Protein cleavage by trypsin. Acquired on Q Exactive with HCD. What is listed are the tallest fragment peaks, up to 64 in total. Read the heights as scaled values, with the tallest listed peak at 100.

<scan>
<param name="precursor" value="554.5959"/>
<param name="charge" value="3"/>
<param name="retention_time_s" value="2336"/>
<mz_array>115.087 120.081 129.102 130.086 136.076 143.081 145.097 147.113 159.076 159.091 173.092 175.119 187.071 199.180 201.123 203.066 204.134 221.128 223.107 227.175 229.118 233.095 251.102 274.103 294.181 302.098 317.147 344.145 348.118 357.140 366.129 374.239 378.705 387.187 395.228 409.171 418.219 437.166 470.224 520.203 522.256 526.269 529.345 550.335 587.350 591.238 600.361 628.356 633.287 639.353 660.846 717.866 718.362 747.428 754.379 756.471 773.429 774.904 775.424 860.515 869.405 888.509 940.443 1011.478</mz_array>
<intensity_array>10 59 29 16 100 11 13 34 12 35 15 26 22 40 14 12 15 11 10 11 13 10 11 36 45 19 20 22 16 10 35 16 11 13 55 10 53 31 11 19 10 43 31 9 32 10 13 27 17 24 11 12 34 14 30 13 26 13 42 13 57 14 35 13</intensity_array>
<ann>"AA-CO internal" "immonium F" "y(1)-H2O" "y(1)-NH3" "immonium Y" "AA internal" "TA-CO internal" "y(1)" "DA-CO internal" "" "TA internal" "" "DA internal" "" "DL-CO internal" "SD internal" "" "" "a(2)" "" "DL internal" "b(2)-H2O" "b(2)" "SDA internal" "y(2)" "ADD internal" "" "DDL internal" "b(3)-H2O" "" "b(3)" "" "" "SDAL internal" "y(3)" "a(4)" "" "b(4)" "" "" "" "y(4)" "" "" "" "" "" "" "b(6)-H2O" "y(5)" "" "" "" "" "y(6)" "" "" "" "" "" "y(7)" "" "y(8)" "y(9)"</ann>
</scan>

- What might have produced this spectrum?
  * YSDALTAADDLMTFK: firm, 99%

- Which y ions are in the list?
  y1, y2, y3, y4, y5, y6, y7, y8 and y9.

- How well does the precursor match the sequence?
  Computed m/z 554.5958, giving +0.3 ppm error.

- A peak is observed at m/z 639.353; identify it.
  That's y(5) at m/z 639.353, in other words the last 5 residues (LMTFK), charge 1+.

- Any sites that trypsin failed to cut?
  Zero missed sites.